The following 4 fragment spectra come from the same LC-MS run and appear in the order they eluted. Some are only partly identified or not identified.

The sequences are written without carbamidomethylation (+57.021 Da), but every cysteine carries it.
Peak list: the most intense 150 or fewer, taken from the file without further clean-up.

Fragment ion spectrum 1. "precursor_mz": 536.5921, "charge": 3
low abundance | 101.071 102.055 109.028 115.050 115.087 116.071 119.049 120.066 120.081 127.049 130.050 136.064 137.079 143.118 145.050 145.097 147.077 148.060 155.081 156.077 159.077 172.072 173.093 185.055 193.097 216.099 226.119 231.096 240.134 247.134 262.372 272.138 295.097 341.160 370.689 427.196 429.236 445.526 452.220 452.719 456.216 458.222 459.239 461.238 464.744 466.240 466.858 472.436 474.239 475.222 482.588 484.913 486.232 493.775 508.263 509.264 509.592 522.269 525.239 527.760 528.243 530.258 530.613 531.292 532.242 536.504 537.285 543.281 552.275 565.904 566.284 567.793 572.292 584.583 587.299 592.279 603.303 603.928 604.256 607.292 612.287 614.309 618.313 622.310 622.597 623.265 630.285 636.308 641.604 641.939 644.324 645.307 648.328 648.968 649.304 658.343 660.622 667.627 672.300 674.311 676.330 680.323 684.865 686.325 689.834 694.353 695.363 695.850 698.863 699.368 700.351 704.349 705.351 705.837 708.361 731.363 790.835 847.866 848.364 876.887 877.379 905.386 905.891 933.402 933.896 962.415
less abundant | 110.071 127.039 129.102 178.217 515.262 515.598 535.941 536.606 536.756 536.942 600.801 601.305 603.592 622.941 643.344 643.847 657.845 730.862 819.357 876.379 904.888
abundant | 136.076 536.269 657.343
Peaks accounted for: no assignments
Sequence: unidentified

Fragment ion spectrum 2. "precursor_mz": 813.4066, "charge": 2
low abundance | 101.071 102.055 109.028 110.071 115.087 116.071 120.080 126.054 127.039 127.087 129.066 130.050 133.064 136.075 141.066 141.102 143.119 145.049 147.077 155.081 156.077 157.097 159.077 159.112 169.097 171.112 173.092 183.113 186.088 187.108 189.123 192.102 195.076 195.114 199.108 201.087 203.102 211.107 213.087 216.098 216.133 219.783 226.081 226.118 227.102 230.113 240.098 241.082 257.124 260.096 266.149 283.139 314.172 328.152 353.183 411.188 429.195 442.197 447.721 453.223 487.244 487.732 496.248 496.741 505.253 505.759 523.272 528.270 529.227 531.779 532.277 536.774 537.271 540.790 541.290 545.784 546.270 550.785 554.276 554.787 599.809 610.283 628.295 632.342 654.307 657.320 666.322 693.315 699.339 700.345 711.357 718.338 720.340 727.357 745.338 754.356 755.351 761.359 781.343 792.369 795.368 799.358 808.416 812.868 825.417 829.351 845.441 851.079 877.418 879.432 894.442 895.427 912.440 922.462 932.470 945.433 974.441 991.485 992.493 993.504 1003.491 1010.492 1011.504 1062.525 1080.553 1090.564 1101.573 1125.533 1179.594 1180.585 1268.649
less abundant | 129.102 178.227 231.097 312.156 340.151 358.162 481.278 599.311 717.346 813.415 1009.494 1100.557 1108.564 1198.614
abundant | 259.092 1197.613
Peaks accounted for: y2 = 189.12, y7 = 717.35, y8 = 845.44, y9 = 932.47, y11 = 1100.56, y11++ = 550.79, y12 = 1197.61, y12++ = 599.31, y13 = 1268.65, b2 = 259.09, b3 = 358.16, b4 = 429.20, y2-H2O = 171.11, y7-H2O = 699.34, y12-H2O = 1179.59, y12-NH3 = 1180.59, b2-H2O = 241.08, b3-H2O = 340.15, b4-H2O = 411.19, b11-NH3++ = 545.78, a1 = 102.06, a2 = 231.10, AS-H2O internal = 141.07, AP-CO internal = 141.10, AS internal = 159.08, SV-CO internal = 159.11, AP internal = 169.10, SV internal = 187.11, PP internal = 195.11, PT internal = 199.11, SK internal = 216.13, APP internal = 266.15, PTE internal = 328.15, PPAS internal = 353.18, PTEN internal = 442.20, PPASK internal = 481.28, PTENS internal = 529.23, PTENSV internal = 628.30, b2 13C = 260.10, y12++ 13C = 599.81, y12 13C = 1198.61
Sequence: EEVAPPASKPTENSVA (prob. 99%)

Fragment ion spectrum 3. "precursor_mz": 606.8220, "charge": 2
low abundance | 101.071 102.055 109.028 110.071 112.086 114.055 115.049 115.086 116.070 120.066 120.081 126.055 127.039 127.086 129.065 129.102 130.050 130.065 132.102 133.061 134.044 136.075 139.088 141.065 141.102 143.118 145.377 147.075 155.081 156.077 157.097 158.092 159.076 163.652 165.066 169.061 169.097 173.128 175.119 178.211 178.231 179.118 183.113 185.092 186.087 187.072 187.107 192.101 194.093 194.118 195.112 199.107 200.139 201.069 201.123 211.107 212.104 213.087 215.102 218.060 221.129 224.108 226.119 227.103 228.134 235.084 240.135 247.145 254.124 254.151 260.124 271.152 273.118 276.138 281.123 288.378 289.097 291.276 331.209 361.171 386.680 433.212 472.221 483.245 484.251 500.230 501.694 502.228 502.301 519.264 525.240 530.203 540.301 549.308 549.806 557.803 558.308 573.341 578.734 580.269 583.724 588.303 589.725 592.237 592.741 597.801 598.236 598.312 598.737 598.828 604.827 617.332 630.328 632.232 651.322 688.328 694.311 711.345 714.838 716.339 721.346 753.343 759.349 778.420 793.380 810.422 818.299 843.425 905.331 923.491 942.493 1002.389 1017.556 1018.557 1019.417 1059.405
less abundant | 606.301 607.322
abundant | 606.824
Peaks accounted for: y1 = 134.04, y4 = 502.30, y5 = 617.33, y7 = 843.43, y8 = 942.49, b2 = 271.15, b6 = 711.35, b7 = 810.42, b8 = 923.49, b9++ = 540.30, y2-NH3 = 273.12, b2-NH3 = 254.12, b6-NH3 = 694.31, b7-NH3 = 793.38, prec-NH3++ = 598.31, prec++ = 606.82, Imm-E = 102.06, Imm-R-NH3 = 112.09, prec++ 13C = 607.32
Sequence: NRVPEDVLRD (prob. 98%)

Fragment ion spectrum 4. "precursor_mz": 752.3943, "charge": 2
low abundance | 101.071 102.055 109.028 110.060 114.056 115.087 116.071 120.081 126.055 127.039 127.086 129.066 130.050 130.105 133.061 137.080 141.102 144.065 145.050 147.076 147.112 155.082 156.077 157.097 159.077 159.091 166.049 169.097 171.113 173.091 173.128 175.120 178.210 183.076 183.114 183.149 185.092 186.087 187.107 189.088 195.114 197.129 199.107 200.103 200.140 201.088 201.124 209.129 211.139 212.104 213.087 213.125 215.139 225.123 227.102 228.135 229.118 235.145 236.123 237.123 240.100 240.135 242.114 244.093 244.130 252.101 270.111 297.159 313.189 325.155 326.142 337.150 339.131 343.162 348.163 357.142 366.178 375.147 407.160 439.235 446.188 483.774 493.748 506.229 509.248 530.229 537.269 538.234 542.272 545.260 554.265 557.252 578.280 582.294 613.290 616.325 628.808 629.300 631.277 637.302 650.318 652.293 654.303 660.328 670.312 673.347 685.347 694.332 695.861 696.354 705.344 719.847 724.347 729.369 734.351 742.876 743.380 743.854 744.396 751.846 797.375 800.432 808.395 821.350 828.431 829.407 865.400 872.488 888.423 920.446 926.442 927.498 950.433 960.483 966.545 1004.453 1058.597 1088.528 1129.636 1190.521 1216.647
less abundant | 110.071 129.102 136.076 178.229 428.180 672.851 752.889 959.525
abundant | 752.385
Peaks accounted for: y8 = 744.40, y9 = 872.49, y10 = 959.53, y11 = 1058.60, y12 = 1129.64, y13 = 1216.65, y15++ = 695.86, b1 = 114.06, b2 = 201.09, b4 = 375.15, b5 = 446.19, b6 = 545.26, b11 = 1088.53, b14++ = 637.30, b2-H2O = 183.08, b3-H2O = 270.11, b4-H2O = 357.14, b5-H2O = 428.18, b14-NH3++ = 628.81, a2 = 173.09, prec-H2O++ = 743.38, AGG internal = 186.09, GDA internal = 244.09
Sequence: [Acetyl]-ASSSAVSKRGDAGGVL (prob. 99%)

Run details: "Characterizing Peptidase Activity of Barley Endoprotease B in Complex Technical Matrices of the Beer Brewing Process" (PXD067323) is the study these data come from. The study covers Hordeum vulgare subsp. vulgare and Komagataella phaffii. A protease was not used on the sample before the peptides were measured. Measured on Orbitrap Fusion Lumos (HCD).